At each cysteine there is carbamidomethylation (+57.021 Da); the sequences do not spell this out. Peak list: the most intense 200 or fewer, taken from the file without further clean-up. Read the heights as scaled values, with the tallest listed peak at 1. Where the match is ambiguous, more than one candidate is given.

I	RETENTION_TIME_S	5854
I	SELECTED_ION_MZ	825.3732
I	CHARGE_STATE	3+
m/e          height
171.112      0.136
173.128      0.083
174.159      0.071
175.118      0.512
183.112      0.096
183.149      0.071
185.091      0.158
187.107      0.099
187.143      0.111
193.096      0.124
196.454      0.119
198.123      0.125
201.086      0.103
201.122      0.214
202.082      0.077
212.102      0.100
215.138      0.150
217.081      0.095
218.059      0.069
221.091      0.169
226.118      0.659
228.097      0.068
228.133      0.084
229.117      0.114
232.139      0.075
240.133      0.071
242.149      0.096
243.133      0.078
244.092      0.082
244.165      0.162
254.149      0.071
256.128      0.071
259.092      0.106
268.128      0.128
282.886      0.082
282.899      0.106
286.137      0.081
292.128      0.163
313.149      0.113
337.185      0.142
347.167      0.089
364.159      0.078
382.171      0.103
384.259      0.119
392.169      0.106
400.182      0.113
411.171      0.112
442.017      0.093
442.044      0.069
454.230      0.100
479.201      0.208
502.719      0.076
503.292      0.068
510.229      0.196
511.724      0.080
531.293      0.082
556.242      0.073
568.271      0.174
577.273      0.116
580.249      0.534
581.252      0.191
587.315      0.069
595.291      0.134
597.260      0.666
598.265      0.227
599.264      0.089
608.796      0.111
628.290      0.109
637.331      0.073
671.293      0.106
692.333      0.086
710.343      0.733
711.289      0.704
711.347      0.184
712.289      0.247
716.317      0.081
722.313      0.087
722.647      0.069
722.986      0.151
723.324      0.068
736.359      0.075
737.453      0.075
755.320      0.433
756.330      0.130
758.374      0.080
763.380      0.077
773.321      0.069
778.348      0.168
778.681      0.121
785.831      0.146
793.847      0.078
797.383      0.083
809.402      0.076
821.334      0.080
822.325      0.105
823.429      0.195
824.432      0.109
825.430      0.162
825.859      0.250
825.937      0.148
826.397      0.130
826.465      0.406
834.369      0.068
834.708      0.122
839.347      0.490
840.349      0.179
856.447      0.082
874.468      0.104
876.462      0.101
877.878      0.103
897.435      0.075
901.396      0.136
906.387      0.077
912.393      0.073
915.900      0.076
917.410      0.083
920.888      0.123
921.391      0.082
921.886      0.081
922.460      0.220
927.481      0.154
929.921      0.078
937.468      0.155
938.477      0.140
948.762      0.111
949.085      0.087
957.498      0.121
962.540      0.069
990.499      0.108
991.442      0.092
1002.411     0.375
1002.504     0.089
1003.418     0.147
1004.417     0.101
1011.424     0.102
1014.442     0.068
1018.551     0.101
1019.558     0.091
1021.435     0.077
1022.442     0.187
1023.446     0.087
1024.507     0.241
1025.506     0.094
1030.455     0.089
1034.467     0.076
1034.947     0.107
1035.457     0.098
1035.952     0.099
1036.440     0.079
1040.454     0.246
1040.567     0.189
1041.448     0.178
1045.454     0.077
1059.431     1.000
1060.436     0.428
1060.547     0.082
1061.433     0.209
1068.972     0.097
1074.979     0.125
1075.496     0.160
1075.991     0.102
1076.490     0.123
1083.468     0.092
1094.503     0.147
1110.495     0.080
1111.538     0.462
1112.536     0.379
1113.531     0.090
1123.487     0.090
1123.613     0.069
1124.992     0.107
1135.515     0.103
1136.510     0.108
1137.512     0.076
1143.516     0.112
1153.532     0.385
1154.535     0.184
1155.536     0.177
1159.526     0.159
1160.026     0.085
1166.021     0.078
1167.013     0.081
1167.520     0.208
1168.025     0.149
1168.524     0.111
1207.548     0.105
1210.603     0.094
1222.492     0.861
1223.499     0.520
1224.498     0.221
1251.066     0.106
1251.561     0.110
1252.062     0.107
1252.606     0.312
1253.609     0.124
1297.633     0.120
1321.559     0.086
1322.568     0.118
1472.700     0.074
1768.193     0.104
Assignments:
175.118,y1 +R
232.139,y2 +G
392.169,y3 +C
479.201,y4 +S
580.249,y5 +T
711.289,y6 +M
839.347,y7 +Q
1002.411,y8 +Y
1059.431,y9 +G
1222.492,y10 +Y
1321.559,y11 +V
595.291,b5
755.320,b6 +C
1040.454,b9 +PST
1153.532,b10 +L
577.273,b10++
1252.606,b11 +V
821.334,y7-H2O
822.325,y7-NH3
411.171,y7-H2O++
834.369,b7-H2O
1022.442,b9-H2O
511.724,b9-H2O++
1135.515,b10-H2O
1136.510,b10-NH3
568.271,b10-H2O++
268.128,PST-H2O internal
286.137,PST internal
581.252,y5 M+1
712.289,y6 M+1
756.330,b6 M+1
840.349,y7 M+1
1003.418,y8 M+1
1004.417,y8 M+2
1023.446,b9-H2O M+1
1041.448,b9 M+1
1060.436,y9 M+1
1061.433,y9 M+2
1137.512,b10-NH3 M+1
1154.535,b10 M+1
1155.536,b10 M+2
1223.499,y10 M+1
1224.498,y10 M+2
1253.609,b11 M+1
1322.568,y11 M+1
Best candidate: KYMTACPSTLVYGYQMTSCGR
Confidence in the match: confident, 99%
Mods: only the fixed ones
Chemical formula: C105H164N28O33S4
Theoretical neutral mass: 2473.0898 Da
Precursor error: +3.2 ppm
Share of listed intensity explained: 36%
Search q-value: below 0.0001
Protein: VWFD domain-containing protein (A0A671WTC0)
Location: 621-641
Order not fixed by the main ion series: K1-A5, P7-T9

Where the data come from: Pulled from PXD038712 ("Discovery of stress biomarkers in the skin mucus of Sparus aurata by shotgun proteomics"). The sample originates from Sparus aurata. Sample details: material: skin mucus; treatment: hypoxia. Proteolysis: trypsin. The peptides were measured on Q Exactive.